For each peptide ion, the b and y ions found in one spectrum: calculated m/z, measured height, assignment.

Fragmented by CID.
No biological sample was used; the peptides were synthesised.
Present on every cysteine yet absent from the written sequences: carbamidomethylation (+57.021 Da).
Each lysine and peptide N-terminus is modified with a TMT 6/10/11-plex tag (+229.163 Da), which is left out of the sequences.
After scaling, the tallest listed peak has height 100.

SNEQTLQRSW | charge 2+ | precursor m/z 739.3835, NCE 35
[
> 292.129/6 = y2
> 317.202/12 = b1
> 431.245/30 = b2
> 448.230/15 = y3
> 459.743/3 = y7^2
> 524.265/1 = y8^2
> 560.288/60 = b3
> 576.289/17 = y4
> 581.286/5 = y9^2
> 593.823/100 = b8^2
> 637.339/60 = b9^2
> 688.346/33 = b4
> 689.373/28 = y5
> 789.394/39 = b5
> 790.421/27 = y6
> 902.478/50 = b6
> 918.479/54 = y7
> 1030.537/47 = b7
> 1047.522/28 = y8
> 1161.565/15 = y9
]

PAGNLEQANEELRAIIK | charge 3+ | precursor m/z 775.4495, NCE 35
[
> 301.726/3 = y3^2
> 376.276/63 = y1
> 398.260/13 = b2
> 415.295/7 = y5^2
> 455.282/13 = b3
> 471.837/100 = y6^2
> 489.360/53 = y2
> 536.358/23 = y7^2
> 569.324/20 = b4
> 600.879/7 = y8^2
> 602.444/30 = y3
> 657.901/10 = y9^2
> 673.481/43 = y4
> 682.409/23 = b5
> 693.419/20 = y10^2
> 757.449/77 = y11^2
> 811.451/47 = b6
> 821.970/23 = y12^2
> 826.434/37 = b13^2
> 829.582/10 = y5
> 861.952/10 = b14^2
> 878.512/20 = y13^2
> 918.494/33 = b15^2
> 935.533/23 = y14^2
> 939.510/20 = b7
> 942.666/7 = y6
> 964.044/53 = y15^2
> 975.036/53 = b16^2
> 999.563/20 = y16^2
> 1010.547/17 = b8
> 1071.709/3 = y7
> 1124.590/7 = b9
> 1253.632/10 = b10
> 1382.675/27 = b11
> 1385.831/3 = y10
]

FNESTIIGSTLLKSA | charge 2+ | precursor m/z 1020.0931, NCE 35
[
> 377.239/7 = b1
> 474.800/3 = y7^2
> 491.282/5 = b2
> 503.311/1 = y8^2
> 534.345/15 = y3
> 620.324/17 = b3
> 647.429/16 = y4
> 666.919/4 = y11^2
> 707.356/17 = b4
> 710.435/7 = y12^2
> 760.513/11 = y5
> 774.956/4 = y13^2
> 808.404/28 = b5
> 831.977/13 = y14^2
> 861.561/12 = y6
> 921.488/41 = b6
> 932.053/100 = b13^2
> 948.593/16 = y7
> 975.569/64 = b14^2
> 1005.614/43 = y8
> 1034.572/29 = b7
> 1091.593/11 = b8
> 1118.698/49 = y9
> 1178.625/7 = b9
> 1231.782/16 = y10
> 1279.673/4 = b10
> 1332.830/11 = y11
> 1392.757/8 = b11
> 1419.862/25 = y12
> 1505.841/16 = b12
> 1548.905/4 = y13
> 1662.948/9 = y14
]

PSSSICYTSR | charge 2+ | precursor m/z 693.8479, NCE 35
[
> 262.151/6 = y2
> 363.199/6 = y3
> 414.255/12 = b2
> 443.708/3 = y7^2
> 487.224/6 = y8^2
> 501.287/11 = b3
> 526.262/11 = y4
> 530.740/5 = y9^2
> 588.319/34 = b4
> 686.293/100 = y5
> 701.403/23 = b5
> 799.377/14 = y6
> 861.434/41 = b6
> 886.409/17 = y7
> 973.441/18 = y8
> 1024.497/23 = b7
> 1060.473/15 = y9
> 1125.545/18 = b8
> 1212.577/31 = b9
]

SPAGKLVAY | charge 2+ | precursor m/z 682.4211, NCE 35
[
> 317.202/21 = b1
> 450.289/13 = b5^2
> 485.292/3 = b3
> 506.831/39 = b6^2
> 524.324/8 = y8^2
> 542.314/16 = b4
> 556.366/100 = b7^2
> 591.884/71 = b8^2
> 822.529/2 = y5
> 879.550/5 = y6
> 899.571/1 = b5
> 950.587/2 = y7
> 1047.640/49 = y8
]

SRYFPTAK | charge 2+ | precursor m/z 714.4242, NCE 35
[
> 317.202/7 = b1
> 376.276/70 = y1
> 440.748/2 = b5^2
> 447.313/30 = y2
> 473.303/50 = b2
> 478.276/1 = y6^2
> 491.271/6 = b6^2
> 526.790/6 = b7^2
> 548.361/11 = y3
> 556.327/14 = y7^2
> 636.367/96 = b3
> 645.413/100 = y4
> 783.435/36 = b4
> 792.482/44 = y5
> 880.488/3 = b5
> 955.545/57 = y6
> 981.536/14 = b6
> 1052.573/30 = b7
> 1111.646/3 = y7
]